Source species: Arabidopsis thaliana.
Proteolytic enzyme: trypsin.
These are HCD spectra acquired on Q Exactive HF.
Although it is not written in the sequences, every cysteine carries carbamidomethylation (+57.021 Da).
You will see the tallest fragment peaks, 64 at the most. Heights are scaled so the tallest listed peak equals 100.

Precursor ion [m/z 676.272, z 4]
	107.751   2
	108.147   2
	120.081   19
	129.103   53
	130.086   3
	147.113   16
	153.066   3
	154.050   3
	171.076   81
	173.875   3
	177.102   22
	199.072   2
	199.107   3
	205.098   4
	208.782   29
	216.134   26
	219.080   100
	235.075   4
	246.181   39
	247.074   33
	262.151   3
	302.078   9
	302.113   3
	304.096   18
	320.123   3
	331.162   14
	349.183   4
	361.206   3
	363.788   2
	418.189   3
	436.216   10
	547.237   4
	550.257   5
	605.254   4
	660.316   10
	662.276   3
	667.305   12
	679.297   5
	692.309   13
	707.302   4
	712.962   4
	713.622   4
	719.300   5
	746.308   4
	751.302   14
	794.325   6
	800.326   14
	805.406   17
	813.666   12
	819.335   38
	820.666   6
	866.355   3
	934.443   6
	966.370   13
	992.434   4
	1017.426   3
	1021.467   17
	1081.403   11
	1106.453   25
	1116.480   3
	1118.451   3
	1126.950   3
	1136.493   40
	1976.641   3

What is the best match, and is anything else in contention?
DMGFDDNNNNKNNKDGDDENSSSR
Posterior probability: 99%
Alternatives: none in contention

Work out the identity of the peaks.
120.081 -> F immonium; 219.080 -> a2; 247.074 -> b2; 262.151 -> y2; 304.096 -> b3; 320.123 -> internal-GFD; 349.183 -> y3; 436.216 -> y4; 550.257 -> y5; 605.254 -> y11 2+; 662.276 -> y12 2+; 679.297 -> y6; 712.962 -> y19 3+; 719.300 -> y13 2+; 751.302 -> y20 3+; 794.325 -> y7; 800.326 -> y21 3+; 819.335 -> y22 3+; 966.370 -> y9; 1081.403 -> y10
Probable co-eluting peptide: SKDSELSEDDVK (2+), giving 147.113 -> y1; 216.134 -> b2; 246.181 -> y2; 331.162 -> b3; 361.206 -> y3; 547.237 -> b5; 660.316 -> b6; 692.309 -> y6; 1021.467 -> y9; 1106.453 -> b10; 1136.493 -> y10